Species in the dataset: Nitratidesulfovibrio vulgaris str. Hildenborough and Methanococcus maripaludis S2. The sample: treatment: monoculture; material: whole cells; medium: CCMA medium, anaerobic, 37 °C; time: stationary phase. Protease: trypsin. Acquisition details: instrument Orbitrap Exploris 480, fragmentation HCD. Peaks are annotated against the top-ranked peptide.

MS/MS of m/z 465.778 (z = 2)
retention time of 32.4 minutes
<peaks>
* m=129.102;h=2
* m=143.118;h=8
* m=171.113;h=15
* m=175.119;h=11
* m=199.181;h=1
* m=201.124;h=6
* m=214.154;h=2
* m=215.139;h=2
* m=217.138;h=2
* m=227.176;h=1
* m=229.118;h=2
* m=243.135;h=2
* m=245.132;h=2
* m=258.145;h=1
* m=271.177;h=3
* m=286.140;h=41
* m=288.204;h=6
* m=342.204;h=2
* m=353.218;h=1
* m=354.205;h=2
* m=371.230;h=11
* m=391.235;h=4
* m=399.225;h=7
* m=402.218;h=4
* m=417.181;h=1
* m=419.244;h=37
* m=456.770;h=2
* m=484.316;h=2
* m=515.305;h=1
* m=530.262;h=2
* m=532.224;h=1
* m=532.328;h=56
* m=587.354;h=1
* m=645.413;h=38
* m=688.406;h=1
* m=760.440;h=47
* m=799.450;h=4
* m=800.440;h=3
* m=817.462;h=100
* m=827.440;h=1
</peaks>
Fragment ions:
175.119 y1
288.204 y2
419.244 y3
532.328 y4
645.413 y5
760.440 y6
817.462 y7
171.113 b2
286.140 b3
399.225 b4
271.177 y2-NH3
402.218 y3-NH3
515.305 y4-NH3
799.450 y7-H2O
800.440 y7-NH3
143.118 a2
258.145 a3
371.230 a4
456.770 parent-H2O(2+)
199.181 int(LI-CO)
201.124 int(DL-CO)
217.138 int(IM-CO)
227.176 int(LI)
229.118 int(DL)
245.132 int(IM)
342.204 int(DLI)
Peptide: LGDLIMLR
Estimated confidence: 99%
Chemical formula: C41H75N11O11S | Calculated mass: 929.5368 Da | Explained intensity: 95% | Source protein: Small ribosomal subunit protein eS28 (rps28e, Q6LZI8) | Protein positions: 55-62 | Measured neutral mass: 929.541 Da | Order taken from the database: none